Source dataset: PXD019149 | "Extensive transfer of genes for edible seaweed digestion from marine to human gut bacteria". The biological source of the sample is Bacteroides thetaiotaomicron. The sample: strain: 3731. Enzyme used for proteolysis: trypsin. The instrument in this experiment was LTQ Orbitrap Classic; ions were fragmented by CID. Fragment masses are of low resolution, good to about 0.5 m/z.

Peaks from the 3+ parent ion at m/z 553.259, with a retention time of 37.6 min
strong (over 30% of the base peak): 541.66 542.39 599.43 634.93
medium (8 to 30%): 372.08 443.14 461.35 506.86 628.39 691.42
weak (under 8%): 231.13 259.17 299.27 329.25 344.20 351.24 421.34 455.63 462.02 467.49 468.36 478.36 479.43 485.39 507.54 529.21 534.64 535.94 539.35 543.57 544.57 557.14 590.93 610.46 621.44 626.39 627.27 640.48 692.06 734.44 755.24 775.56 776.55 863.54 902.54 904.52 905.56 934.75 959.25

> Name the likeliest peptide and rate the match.
EFIANAGNAEHMPEK
Reliability: 0.99

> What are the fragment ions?
421.34: y7^2, 506.86: y9^2, 542.39: y10^2, 599.43: y11^2, 634.93: y12^2, 691.42: y13^2, 372.08: b3-H2O, 443.14: b4-H2O, 557.14: b5-H2O, 628.39: b6-H2O, 461.35: b4 or y13^3

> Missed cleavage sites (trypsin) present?
Count: 0.

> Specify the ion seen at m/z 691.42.
Identity of m/z 691.42: y13^2 - the last 13 residues (IANAGNAEHMPEK), charge 2+.